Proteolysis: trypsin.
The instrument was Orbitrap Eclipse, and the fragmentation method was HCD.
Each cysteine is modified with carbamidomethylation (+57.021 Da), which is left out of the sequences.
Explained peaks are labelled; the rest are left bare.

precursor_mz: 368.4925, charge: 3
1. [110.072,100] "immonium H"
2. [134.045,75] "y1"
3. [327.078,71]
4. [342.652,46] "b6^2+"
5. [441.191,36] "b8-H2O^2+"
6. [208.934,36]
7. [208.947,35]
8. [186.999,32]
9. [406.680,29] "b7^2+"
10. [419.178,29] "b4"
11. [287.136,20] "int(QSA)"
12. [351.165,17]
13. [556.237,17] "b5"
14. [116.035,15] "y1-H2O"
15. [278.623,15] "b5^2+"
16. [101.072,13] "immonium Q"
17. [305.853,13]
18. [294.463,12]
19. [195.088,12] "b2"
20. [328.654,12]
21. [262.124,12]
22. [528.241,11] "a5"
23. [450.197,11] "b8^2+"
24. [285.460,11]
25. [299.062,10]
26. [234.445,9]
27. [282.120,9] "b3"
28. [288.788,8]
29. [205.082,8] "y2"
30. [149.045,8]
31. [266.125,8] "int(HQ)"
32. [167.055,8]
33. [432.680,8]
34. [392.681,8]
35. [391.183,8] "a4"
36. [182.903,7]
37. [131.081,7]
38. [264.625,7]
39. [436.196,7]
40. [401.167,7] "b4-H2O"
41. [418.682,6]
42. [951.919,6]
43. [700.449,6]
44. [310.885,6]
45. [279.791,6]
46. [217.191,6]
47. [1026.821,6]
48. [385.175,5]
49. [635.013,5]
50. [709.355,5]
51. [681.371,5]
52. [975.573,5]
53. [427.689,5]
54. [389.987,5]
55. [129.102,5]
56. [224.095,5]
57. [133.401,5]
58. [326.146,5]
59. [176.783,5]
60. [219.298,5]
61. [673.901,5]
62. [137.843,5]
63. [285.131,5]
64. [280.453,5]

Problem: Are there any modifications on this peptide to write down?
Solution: None to report.

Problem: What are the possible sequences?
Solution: HGSHHQQSAD (prob. 99%)

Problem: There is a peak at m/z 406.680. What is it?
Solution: m/z 406.680 is b7^2+: the first 7 residues (HGSHHQQ), charge 2+.

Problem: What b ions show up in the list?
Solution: b2, b3, b4, b5, b6, b7 and b8.